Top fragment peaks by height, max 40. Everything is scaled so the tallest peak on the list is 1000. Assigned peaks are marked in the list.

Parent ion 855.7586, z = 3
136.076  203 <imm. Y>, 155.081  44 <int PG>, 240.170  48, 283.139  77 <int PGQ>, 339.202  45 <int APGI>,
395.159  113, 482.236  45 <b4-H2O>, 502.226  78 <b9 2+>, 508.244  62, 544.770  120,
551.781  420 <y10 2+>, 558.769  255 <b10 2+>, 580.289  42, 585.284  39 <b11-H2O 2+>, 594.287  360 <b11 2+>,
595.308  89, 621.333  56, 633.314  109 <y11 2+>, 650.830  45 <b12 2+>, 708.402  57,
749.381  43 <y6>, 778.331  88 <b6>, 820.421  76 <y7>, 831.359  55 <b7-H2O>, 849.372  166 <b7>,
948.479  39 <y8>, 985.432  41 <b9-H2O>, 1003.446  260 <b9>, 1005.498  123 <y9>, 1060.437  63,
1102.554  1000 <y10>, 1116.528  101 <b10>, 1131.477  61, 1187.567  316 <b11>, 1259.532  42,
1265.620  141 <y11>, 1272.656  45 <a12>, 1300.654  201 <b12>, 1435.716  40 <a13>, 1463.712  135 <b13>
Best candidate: EVDRYDAPGIALYPGQAQ(deam)LLSC(cam)K (secure)
Modifications: deamidation on Q18 and carbamidomethylation on C22
Intensity explained: 86%
Residues the ladder does not order: E1-D6, P8-G9, Q18-K23

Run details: Organism(s): Homo sapiens. Cleaved with trypsin. Peptides were fragmented with HCD.